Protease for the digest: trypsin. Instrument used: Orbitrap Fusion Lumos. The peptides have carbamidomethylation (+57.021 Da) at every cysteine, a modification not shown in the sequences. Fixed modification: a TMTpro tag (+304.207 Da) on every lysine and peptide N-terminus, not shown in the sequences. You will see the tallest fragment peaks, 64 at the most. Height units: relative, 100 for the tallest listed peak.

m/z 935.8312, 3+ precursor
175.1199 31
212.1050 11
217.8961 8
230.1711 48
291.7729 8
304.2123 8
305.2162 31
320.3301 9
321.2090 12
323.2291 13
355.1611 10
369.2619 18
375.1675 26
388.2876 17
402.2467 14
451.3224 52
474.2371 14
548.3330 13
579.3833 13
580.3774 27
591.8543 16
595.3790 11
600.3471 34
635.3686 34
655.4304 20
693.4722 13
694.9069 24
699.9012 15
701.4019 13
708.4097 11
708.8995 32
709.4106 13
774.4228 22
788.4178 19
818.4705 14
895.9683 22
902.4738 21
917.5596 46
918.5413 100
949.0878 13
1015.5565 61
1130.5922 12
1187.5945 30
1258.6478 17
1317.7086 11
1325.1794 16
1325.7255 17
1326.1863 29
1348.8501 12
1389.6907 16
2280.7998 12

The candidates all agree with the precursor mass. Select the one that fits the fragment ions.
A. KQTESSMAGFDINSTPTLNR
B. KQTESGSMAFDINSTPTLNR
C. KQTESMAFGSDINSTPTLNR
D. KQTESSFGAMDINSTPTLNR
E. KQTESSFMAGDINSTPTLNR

Which one? E, KQTESSFMAGDINSTPTLNR. b and y ion matches: 13 for A, 12 for B, 12 for C, 15 for D and 18 for E.

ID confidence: very strong
Matched peaks:
y1: 175.12
tag ion: 305.22
b1++: 369.26
y3: 402.25
b4++: 548.33
b5++: 591.85
y5: 600.35
b6++: 635.37
b7-H2O++: 699.90
y6: 701.40
b7++: 708.90
b8++: 774.42
y7: 788.42
b11++: 895.97
y8: 902.47
y9: 1015.56
y10: 1130.59
y11: 1187.59
y12: 1258.65
y13: 1389.69